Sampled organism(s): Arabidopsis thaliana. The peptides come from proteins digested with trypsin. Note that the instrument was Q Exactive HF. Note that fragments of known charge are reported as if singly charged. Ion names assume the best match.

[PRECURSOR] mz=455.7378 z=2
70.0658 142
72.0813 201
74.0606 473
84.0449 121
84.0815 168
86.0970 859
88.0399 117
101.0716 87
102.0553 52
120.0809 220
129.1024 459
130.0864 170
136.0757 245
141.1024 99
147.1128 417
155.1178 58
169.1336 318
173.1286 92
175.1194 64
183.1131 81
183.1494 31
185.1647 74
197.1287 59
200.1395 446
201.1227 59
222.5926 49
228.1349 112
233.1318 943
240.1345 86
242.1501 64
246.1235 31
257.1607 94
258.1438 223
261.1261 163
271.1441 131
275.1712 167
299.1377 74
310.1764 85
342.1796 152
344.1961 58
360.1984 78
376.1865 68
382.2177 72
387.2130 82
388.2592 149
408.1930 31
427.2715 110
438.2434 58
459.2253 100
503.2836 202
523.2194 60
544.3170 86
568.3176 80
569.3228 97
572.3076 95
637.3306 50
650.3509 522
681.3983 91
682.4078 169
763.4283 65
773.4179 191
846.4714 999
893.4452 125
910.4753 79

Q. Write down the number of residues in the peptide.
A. Number of residues: 7.

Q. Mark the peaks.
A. 147.11 y1, 275.17 y2, 388.26 y3, 503.28 y4, 650.35 y5, 763.43 y6, 382.22 y6++, 261.13 b2, 408.19 b3, 523.22 b4, 129.10 y1-H2O, 130.09 y1-NH3, 257.16 y2-H2O, 258.14 y2-NH3, 197.13 b2-CH4SO, 344.20 b3-CH4SO, 459.23 b4-CH4SO, 572.31 b5-CH4SO, 233.13 a2, 376.19 internal LFD, 84.04 imm Q-NH3, 84.08 imm K-NH3, 86.10 imm L/I, 88.04 imm D, 101.07 imm Q, 120.08 imm F

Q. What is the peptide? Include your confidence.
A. M[Oxidation]LFDIQK (0.99)

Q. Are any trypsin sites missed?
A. Missed sites: 0.

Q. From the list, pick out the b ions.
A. b2, b3 and b4.

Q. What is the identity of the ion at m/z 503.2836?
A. m/z 503.2836 is assigned as y4, that is, the last 4 residues (DIQK), charge 1+.